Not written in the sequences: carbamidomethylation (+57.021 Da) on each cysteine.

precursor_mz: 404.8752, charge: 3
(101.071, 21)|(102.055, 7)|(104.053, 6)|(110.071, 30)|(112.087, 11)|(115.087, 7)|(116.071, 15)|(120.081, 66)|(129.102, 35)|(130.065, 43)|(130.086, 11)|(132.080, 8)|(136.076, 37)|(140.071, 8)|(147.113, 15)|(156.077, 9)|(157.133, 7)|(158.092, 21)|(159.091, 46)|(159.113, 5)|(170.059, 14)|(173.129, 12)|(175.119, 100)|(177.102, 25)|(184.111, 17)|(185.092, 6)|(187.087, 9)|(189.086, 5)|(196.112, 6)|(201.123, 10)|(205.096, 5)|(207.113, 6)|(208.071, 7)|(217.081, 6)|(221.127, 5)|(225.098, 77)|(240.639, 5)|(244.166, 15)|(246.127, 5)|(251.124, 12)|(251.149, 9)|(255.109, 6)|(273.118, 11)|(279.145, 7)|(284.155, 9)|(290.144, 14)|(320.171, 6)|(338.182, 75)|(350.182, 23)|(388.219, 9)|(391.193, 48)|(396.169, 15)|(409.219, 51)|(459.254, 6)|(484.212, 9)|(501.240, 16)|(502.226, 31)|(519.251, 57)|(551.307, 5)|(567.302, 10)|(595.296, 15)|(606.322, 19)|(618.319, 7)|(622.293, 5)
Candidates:
  SHLAWVQTDR 99%
Chemical formula: C53H81N17O16
Backbone bonds with an ion: 8 of 9
Order not fixed by the main ion series: S1-H2
Fragment annotation:
175.119  y1
225.098  b2
338.182  b3
519.251  y4
409.219  b4
391.193  y3
159.091  Imm-W
502.226  y4-NH3
110.071  Imm-H
158.092  y1-NH3
101.071  Imm-Q
501.240  y4-H2O
595.296  b5
290.144  y2
251.124  y4-H2O++
112.087  Imm-R-NH3
273.118  y2-NH3
567.302  a5
251.149  HL internal
618.319  y5
320.171  b3-H2O
217.081  TD internal
189.086  TD-CO internal

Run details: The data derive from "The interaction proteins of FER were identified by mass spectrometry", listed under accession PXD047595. The sample comes from Arabidopsis thaliana. Sample details: genotype: FER-GFP transgenic; treatment: FER-GFP pull-down. Peptides were generated by digestion with trypsin. Setup: Q Exactive Plus, HCD.